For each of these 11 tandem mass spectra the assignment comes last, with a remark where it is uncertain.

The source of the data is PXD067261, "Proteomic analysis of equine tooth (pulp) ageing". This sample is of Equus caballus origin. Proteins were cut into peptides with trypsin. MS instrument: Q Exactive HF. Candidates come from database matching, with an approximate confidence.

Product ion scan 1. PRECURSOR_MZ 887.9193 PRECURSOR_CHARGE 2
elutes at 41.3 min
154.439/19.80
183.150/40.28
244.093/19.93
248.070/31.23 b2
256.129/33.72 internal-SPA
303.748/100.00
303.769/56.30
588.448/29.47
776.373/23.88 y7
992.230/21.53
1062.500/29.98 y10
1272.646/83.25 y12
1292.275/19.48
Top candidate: SC[Carbamidomethyl]SPAPLSQASADLENK (good, 90%)
PTMs: carbamidomethylation on C2

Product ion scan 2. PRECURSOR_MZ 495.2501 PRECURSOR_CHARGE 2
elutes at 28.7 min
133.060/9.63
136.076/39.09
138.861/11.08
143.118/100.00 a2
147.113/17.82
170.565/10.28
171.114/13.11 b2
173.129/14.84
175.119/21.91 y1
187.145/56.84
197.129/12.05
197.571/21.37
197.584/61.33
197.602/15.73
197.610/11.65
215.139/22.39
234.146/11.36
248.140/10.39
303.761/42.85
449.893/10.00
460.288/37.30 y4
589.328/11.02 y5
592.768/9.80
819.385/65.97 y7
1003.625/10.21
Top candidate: AVDDELATR (firm, 98%)
PTMs: none

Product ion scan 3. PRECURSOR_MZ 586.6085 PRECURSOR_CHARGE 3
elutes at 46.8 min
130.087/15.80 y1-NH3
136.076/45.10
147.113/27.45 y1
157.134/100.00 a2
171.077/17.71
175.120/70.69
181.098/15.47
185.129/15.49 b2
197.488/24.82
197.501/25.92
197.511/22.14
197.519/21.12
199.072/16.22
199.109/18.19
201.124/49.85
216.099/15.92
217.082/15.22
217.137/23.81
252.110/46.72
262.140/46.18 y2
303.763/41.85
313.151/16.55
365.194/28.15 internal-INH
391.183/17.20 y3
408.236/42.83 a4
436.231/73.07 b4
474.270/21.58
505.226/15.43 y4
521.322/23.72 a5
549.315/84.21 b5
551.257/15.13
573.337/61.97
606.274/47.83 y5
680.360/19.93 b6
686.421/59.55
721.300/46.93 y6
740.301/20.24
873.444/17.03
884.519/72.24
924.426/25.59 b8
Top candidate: AINHIMEDLDTNEDK (firm, 99%)
PTMs: none
Organism: Equus caballus

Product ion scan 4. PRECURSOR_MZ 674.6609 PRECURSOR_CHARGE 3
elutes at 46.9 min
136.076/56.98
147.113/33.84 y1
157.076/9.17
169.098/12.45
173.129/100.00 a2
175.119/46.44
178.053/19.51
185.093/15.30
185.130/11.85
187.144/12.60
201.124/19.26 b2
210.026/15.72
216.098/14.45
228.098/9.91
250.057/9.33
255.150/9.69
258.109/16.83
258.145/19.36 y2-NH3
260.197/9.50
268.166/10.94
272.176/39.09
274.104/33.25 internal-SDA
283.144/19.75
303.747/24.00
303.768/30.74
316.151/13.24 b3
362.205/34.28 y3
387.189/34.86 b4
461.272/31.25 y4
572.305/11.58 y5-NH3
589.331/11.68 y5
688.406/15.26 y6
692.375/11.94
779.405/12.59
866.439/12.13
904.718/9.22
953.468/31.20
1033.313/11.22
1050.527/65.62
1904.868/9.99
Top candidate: ISDAIMNMQENSVQVSQK (good, 90%)
PTMs: none
Organism: Equus caballus

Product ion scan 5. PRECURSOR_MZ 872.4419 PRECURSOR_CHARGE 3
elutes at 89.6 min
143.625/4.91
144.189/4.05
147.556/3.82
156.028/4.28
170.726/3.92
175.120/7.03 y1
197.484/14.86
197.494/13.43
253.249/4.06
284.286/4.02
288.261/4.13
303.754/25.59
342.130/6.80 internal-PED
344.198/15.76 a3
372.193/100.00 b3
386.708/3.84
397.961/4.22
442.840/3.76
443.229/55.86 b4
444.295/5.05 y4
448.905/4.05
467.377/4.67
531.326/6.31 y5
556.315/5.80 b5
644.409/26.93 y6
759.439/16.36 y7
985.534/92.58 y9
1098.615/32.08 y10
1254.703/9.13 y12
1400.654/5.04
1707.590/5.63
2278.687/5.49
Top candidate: [Gln->pyro-Glu]-QLFALSC[Carbamidomethyl]TAEEQGVLPEDLSGVIR (good, 90%)
PTMs: cyclisation to pyroglutamate on the N-terminus and carbamidomethylation on C7
Organism: Equus caballus

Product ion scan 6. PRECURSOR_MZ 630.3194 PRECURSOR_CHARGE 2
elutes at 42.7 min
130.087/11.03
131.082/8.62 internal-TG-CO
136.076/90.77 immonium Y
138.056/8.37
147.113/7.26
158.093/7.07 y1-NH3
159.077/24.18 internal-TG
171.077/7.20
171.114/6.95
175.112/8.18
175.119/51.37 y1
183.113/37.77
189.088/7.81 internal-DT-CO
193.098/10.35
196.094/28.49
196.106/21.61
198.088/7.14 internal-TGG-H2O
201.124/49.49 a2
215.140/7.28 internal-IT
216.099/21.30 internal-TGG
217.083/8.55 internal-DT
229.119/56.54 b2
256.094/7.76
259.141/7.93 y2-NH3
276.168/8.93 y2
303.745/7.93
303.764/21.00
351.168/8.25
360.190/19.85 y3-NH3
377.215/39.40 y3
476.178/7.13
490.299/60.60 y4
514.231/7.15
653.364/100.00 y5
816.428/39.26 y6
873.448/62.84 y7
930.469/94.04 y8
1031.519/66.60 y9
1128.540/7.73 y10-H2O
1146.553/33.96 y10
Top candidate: LDTGGYYITTR (firm, 99%)
PTMs: none
Organism: Equus caballus

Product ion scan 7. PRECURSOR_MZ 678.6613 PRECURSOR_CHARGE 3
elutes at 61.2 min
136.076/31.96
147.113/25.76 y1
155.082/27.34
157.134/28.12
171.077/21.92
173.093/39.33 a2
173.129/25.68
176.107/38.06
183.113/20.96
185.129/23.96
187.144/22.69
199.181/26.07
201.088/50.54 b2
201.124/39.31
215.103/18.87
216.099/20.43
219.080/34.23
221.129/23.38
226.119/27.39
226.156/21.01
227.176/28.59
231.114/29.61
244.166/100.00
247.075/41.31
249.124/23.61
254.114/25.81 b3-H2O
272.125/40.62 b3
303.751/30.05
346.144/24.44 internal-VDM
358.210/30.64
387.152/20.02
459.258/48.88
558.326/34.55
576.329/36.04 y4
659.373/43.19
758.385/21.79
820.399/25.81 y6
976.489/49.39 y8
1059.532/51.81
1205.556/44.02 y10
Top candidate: EAALVDMVNDGVEDLRC[Carbamidomethyl]K (good, 90%)
PTMs: carbamidomethylation on C17
Organism: Equus caballus

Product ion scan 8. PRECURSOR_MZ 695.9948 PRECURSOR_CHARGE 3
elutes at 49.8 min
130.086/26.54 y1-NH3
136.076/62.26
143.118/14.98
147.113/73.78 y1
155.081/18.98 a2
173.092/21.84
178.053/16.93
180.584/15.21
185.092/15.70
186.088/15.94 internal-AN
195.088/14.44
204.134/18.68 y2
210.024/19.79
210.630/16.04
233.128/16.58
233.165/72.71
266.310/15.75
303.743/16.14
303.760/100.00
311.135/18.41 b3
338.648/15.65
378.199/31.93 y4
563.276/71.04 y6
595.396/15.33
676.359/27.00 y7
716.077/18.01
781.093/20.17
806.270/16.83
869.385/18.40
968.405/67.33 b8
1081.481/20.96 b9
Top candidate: [Gln->pyro-Glu]-QAQQERDELAEEIANSSGK (good, 90%)
PTMs: cyclisation to pyroglutamate on the N-terminus
Organism: Equus caballus

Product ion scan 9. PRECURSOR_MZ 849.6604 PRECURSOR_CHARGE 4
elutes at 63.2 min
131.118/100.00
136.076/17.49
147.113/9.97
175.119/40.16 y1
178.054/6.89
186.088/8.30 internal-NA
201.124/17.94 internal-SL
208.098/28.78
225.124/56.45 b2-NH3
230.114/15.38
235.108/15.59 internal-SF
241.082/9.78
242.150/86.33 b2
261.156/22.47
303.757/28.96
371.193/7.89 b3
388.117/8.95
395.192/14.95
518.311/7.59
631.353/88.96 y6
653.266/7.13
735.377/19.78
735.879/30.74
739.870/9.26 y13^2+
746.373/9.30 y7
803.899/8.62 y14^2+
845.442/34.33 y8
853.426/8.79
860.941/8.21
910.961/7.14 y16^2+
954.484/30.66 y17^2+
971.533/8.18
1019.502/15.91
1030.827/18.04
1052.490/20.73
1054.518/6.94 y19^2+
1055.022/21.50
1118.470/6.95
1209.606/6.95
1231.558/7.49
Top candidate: LQEEM[Oxidation]VQREEAESTLQSFRQDVDNASLAR (good, 90%)
PTMs: oxidation on M5

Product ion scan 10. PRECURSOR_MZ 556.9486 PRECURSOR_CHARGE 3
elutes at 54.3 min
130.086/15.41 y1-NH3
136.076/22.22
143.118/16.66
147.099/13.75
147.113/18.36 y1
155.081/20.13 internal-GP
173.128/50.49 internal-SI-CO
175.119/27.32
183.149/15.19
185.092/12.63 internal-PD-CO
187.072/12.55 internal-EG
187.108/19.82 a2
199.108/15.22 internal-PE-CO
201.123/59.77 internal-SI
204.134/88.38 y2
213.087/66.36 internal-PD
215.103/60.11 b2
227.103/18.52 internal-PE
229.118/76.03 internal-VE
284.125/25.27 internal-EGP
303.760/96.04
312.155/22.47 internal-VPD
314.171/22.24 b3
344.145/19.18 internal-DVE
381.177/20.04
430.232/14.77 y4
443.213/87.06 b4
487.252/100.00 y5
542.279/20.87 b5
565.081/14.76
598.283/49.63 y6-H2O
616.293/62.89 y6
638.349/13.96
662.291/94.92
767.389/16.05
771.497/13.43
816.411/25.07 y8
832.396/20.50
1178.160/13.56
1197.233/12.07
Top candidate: VDVEVPDVSIEGPEGK (firm, 99%)
PTMs: none
Organism: Equus caballus

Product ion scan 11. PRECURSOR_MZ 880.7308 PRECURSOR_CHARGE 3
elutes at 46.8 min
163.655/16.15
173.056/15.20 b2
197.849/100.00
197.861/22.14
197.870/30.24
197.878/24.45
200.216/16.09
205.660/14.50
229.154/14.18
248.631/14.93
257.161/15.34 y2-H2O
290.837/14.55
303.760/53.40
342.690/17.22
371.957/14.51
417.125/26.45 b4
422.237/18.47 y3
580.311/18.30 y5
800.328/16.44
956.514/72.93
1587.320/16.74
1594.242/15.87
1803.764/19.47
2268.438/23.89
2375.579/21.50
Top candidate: DGEDMTQDTELVETRPAGDGTFQK (tentative, 60%)